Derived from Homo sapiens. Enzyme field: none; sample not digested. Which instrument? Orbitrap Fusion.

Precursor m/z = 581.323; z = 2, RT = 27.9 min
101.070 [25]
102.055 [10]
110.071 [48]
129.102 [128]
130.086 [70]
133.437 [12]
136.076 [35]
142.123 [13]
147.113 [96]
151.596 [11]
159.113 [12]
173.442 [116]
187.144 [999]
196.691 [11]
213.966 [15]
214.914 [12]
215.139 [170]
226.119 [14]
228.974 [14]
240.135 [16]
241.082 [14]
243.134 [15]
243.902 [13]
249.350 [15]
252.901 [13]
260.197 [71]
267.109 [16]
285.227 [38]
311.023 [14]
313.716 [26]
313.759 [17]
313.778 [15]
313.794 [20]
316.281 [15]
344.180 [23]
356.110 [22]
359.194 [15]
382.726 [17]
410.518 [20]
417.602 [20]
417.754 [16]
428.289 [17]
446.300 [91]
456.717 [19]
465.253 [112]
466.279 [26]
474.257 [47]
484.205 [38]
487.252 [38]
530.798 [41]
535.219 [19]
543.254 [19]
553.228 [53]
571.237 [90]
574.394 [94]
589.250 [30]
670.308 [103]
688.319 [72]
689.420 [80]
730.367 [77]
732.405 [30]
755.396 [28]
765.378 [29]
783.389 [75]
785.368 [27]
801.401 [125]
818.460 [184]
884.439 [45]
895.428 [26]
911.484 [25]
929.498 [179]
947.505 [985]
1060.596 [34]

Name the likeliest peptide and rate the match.
1) TIEEDKSVLK	very strong, 99%

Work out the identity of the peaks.
a2	187.144
y8	947.505
y7	818.460
y8-H2O	929.498
b2	215.139
y1-H2O	129.102
y8-H2O(2+)	465.253
y1	147.113
y5	574.394
y4	446.300
y6	689.420
y2	260.197
y1-NH3	130.086
y8(2+)	474.257
b8-H2O	884.439
y9(2+)	530.798
y9	1060.596
b7-H2O	785.368
b3	344.180
y4-H2O	428.289
internal IE	243.134
E immonium	102.055

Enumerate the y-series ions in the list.
y1, y2, y4, y5, y6, y7, y8 and y9.

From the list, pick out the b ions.
b2 and b3.

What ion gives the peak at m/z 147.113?
The peak at m/z 147.113 belongs to y1, i.e. the last residue (K), charge 1+.